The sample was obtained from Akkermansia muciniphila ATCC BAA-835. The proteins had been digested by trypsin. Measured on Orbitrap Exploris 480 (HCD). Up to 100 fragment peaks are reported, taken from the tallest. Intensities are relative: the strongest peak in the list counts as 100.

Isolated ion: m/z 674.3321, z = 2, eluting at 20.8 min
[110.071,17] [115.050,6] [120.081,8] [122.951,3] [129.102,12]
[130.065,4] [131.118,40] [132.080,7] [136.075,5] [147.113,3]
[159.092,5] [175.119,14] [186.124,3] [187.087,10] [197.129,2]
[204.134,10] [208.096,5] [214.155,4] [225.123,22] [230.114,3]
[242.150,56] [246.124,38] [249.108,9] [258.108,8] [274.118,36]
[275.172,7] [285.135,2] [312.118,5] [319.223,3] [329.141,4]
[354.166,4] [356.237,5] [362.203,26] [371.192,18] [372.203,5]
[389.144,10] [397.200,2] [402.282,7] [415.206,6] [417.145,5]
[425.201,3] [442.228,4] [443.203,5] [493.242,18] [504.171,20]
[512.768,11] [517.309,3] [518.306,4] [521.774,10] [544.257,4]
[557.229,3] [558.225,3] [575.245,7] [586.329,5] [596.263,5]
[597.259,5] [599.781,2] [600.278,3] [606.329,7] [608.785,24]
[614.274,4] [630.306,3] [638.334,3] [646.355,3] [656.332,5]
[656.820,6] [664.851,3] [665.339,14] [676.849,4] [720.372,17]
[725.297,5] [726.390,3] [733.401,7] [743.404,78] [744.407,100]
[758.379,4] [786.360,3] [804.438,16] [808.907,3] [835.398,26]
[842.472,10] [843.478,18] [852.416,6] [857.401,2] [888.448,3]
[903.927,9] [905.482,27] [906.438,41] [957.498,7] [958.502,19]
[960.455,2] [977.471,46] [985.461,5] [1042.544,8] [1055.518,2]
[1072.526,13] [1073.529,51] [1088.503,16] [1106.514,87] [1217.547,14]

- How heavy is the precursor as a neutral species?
  1346.650 Da, which is the difference m/z − 1.00728 multiplied by 2.

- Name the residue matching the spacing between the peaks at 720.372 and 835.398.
  Between the peaks lies a gap of 115.026, matching aspartate (D), for which the residue mass is 115.027.

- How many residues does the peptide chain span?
  13 residues long.

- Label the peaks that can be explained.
  y1 +K = 147.113; y2 +G = 204.134; y3 +A = 275.172; y4 +S = 362.203; y5 +M = 493.242; y6 +L = 606.329; y7 +N = 720.372; y8 +D = 835.398; y9 +A = 906.438; y10 +A = 977.471; y11 +E = 1106.514; b2 +LQ = 242.150; b3 +E = 371.192; b4 +A = 442.228; y1-H2O = 129.102; y2-H2O = 186.124; y10-NH3 = 960.455; y11-H2O = 1088.503; y12-NH3 = 1217.547; y12-H2O^2+ = 608.785; b2-NH3 = 225.123; b3-NH3 = 354.166; b4-NH3 = 425.201; a2 = 214.155; int(AAD) = 258.108

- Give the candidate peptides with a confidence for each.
    LQEAADNLMSAGK 99%
Likely interfering peptide: SWDDVPEDVKR/2 at m/z 673.32, with y1 = 175.119; b2 = 274.118; b3 = 389.144; y3 = 402.282; b4 = 504.171; y4 = 517.309; y5 = 646.355; y6 = 743.404; y7 = 842.472; y8 = 957.498; y9 = 1072.526